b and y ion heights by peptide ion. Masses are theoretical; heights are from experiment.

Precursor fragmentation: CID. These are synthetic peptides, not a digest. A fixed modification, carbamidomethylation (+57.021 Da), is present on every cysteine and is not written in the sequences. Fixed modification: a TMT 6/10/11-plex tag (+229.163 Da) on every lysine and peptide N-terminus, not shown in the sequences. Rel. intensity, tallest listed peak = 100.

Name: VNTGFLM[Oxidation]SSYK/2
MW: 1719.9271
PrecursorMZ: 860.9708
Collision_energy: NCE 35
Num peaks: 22
329.239 52 b1
376.276 58 y1
443.282 43 b2
487.265 1 y6^2
539.339 44 y2
544.329 47 b3
601.351 45 b4
626.371 56 y3
696.855 4 y10^2
713.403 100 y4
748.419 99 b5
860.439 3 y5
861.503 72 b6
973.523 32 y6
1008.539 27 b7
1095.571 15 b8
1120.591 15 y7
1177.612 35 y8
1182.603 14 b9
1278.660 22 y9
1345.666 20 b10
1392.703 58 y10

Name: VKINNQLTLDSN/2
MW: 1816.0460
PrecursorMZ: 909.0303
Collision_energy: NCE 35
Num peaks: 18
329.239 2 b1
549.251 1 y5
578.366 29 b6^2
634.908 39 b7^2
662.336 2 y6
685.432 53 b8^2
686.497 9 b2
741.974 17 b9^2
790.394 14 y7
799.581 100 b3
843.004 37 b11^2
913.624 3 b4
1027.666 6 b5
1131.564 1 y10
1155.725 9 b6
1268.809 12 b7
1369.857 4 b8
1488.822 1 y11

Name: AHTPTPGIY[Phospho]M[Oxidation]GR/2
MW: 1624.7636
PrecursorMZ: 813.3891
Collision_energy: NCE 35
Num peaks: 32
232.140 2 y2
301.207 33 b1
379.176 3 y3
417.737 2 b6^2
438.266 51 b2
445.186 2 y7^2
446.248 1 b7^2
495.709 57 y8^2
502.790 2 b8^2
539.314 94 b3
544.236 2 y9^2
594.760 2 y10^2
622.206 17 y4
624.305 3 b9^2
636.367 6 b4
663.289 37 y11^2
697.823 3 b10^2
726.333 11 b11^2
735.290 36 y5
737.414 93 b5
792.311 25 y6
834.467 5 b6
889.364 94 y7
891.489 14 b7
990.411 16 y8
1004.573 16 b8
1087.464 100 y9
1188.512 23 y10
1247.602 8 b9
1325.571 18 y11
1394.638 2 b10
1451.659 8 b11

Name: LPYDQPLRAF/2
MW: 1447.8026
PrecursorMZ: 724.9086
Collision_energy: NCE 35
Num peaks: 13
343.254 50 b1
393.224 2 y3
506.309 2 y4
553.785 4 y9^2
603.361 13 y5
606.851 23 b8^2
642.369 11 b9^2
718.397 89 b4
731.420 54 y6
846.447 22 y7
1009.510 2 y8
1056.593 3 b7
1106.563 100 y9

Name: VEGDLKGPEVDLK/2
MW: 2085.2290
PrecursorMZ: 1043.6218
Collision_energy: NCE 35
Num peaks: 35
329.239 5 b1
376.276 23 y1
458.281 14 b2
489.360 100 y2
515.303 4 b3
550.839 2 b6^2
579.350 2 b7^2
604.387 15 y3
630.330 63 b4
672.419 7 y8^2
692.398 8 b9^2
703.455 15 y4
728.961 96 y9^2
741.932 4 b10^2
743.414 12 b5
786.474 6 y10^2
799.445 65 b11^2
814.985 17 y11^2
832.498 3 y5
855.988 7 b12^2
879.506 17 y12^2
929.551 28 y6
986.572 55 y7
1100.672 44 b6
1157.693 21 b7
1254.746 2 b8
1343.830 13 y8
1383.788 17 b9
1456.914 37 y9
1482.857 10 b10
1571.941 2 y10
1597.884 72 b11
1628.962 9 y11
1710.968 11 b12
1758.005 4 y12

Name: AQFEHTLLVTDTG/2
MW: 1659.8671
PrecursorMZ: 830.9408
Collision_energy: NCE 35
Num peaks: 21
393.162 1 y4
429.266 3 b2
472.245 25 b6^2
492.230 4 y5
528.787 56 b7^2
543.277 1 y10^2
576.334 13 b3
585.329 100 b8^2
605.314 4 y6
634.864 74 b9^2
685.388 11 b10^2
705.377 11 b4
718.398 2 y7
742.901 99 b11^2
793.425 27 b12^2
842.436 9 b5
943.484 9 b6
956.505 3 y9
1056.568 17 b7
1169.652 19 b8
1268.720 12 b9

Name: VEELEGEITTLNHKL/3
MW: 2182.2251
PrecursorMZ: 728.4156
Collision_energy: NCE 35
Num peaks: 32
313.713 3 y3^2
329.239 4 b1
370.734 10 y4^2
427.276 3 y5^2
458.281 9 b2
477.800 7 y6^2
489.360 46 y2
528.324 10 y7^2
584.866 22 y8^2
587.324 12 b3
626.419 52 y3
649.388 7 y9^2
677.898 12 y10^2
700.408 28 b4
740.462 51 y4
742.420 30 y11^2
798.962 4 y12^2
829.450 38 b5
847.944 23 b13^2
853.546 23 y5
863.483 6 y13^2
886.472 19 b6
928.004 4 y14^2
954.593 16 y6
1015.515 100 b7
1055.641 20 y7
1128.599 25 b8
1168.725 3 y8
1229.646 7 b9
1297.768 9 y9
1330.694 3 b10
1557.821 3 b12

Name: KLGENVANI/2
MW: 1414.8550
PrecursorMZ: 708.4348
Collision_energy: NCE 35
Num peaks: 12
443.792 7 b4^2
500.813 12 b5^2
550.347 23 b6^2
585.866 32 b7^2
587.428 5 b1
642.887 100 b8^2
700.512 12 b2
829.441 1 y8
886.576 2 b4
1000.619 2 b5
1099.688 3 b6
1170.725 4 b7

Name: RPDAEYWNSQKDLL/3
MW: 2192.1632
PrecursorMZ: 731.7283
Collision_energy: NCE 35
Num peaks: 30
245.186 29 y2
299.679 100 b3^2
335.198 7 b4^2
359.239 14 y4^2
386.271 21 b1
399.719 43 b5^2
481.251 29 b6^2
574.290 64 b7^2
598.351 36 b3
616.845 21 y8^2
631.312 100 b8^2
669.388 7 b4
674.828 57 b9^2
698.377 21 y9^2
717.471 86 y4
738.857 14 b10^2
798.431 21 b5
845.529 29 y5
904.457 7 y13^2
917.486 43 b11^2
932.561 64 y6
961.494 29 b6
975.000 50 b12^2
1031.542 50 b13^2
1046.604 50 y7
1147.573 14 b7
1232.684 29 y8
1261.616 7 b8
1395.747 7 y9
1595.827 14 y11